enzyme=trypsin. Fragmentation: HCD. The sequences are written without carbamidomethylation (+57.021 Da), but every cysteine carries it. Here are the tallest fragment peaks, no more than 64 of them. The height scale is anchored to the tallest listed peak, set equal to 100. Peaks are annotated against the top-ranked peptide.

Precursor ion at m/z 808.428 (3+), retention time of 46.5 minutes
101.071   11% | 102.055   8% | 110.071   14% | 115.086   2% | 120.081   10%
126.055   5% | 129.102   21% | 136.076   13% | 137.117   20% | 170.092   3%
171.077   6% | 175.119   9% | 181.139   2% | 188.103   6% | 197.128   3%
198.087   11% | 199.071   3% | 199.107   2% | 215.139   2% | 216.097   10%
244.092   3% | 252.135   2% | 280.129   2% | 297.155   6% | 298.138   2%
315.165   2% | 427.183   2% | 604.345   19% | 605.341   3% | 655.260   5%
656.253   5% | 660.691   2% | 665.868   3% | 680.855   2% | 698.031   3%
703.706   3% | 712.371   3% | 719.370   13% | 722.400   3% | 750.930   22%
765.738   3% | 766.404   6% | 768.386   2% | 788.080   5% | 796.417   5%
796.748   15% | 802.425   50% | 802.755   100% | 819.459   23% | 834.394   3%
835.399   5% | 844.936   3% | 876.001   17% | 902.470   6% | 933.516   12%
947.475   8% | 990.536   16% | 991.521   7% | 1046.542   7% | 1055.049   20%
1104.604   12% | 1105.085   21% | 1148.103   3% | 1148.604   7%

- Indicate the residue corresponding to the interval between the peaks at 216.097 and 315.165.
  The difference is 99.068, which corresponds to valine (V), residue mass 99.068.

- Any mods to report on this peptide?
  The answer is no.

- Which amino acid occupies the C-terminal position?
  R = arginine.

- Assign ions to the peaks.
  802.755 prec-NH3(3+), 802.425 prec-H2O(3+), 819.459 y14(2+), 750.930 y13(2+), 1055.049 y18(2+), 604.345 y5, 876.001 y15(2+), 990.536 y17(2+), 110.071 Imm-H, 719.370 y6, 933.516 y16(2+), 1104.604 y19(2+), 198.087 b2-H2O, 101.071 a1, 216.097 b2, 175.119 y1, 947.475 y8, 102.055 Imm-E, 1046.542 y9, 1148.604 y20(2+)+i, 297.155 b3-H2O, 188.103 a2, 656.253 b6-NH3, 655.260 b6-H2O, 1148.103 y20(2+), 665.868 y11(2+), 765.738 y20(3+), 834.394 y7, 199.071 b2-NH3, 197.128 int IT-H2O, 244.092 int EN, 703.706 y18(3+), 215.139 int IT, 315.165 b3, 298.138 b3-NH3, 680.855 b12-NH3(2+), 427.183 b4-NH3

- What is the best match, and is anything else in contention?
  QSVENDIHGLRKVIDDTNITR
Probability: 0.99
Next best: nothing close